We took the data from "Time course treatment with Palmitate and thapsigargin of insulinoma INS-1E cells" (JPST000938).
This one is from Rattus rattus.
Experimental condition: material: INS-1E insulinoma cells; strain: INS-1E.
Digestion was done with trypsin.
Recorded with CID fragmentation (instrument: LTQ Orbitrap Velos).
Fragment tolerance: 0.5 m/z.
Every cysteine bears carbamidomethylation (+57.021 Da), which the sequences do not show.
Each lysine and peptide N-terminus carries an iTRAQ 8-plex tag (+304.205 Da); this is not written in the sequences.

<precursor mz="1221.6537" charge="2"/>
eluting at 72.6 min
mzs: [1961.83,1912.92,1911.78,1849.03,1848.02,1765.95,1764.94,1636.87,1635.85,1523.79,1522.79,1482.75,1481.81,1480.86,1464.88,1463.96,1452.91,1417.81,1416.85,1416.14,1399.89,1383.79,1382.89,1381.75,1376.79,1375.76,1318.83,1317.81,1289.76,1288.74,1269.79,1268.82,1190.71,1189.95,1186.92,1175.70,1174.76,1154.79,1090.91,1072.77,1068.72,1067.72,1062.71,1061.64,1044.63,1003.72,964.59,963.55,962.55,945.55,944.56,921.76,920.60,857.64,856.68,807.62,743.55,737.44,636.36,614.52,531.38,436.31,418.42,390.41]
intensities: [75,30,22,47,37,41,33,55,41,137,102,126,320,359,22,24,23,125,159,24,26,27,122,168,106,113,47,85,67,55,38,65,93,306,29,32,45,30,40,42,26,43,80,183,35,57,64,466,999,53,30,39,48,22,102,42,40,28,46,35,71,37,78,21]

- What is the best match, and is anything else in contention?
  IIM[+15.9949]ELFSNIVPQTAENFR
Reliability: confident, 99%
Alternatives: nothing close

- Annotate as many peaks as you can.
  390.41 a1+, 418.42 b1+, 436.31 y3+, 636.36 y5+, 737.44 y6+, 807.62 b4+, 920.60 b5+, 944.56 y8-H2O+, 945.55 y8-NH3+, 962.55 y8+, 963.55 y8+ 13C, 1044.63 y9-NH3+, 1061.64 y9+, 1062.71 y9+ 13C, 1067.72 b6+, 1068.72 b6+ 13C, 1154.79 b7+, 1174.76 y10+, 1175.70 y10+ 13C, 1268.82 b8+, 1269.79 b8+ 13C, 1288.74 y11+, 1375.76 y12+, 1376.79 y12+ 13C, 1381.75 b9+, 1382.89 b9+ 13C, 1452.91 a10+, 1463.96 b10-NH3+, 1464.88 b10-NH3+ 13C, 1480.86 b10+, 1481.81 b10+ 13C, 1522.79 y13+, 1635.85 y14+, 1764.94 y15+, 1765.95 y15+ 13C

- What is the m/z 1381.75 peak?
  Ion: b9+. m/z: 1381.75. Corresponds to the first 9 residues (IIMELFSNI), charge 1+.

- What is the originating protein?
  E3 SUMO-protein ligase RanBP2 (Ranbp2, A0A8I5YC36, Rattus norvegicus), residues 2970 to 2987 (not unique: other genes encoding it, 1).

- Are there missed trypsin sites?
  No.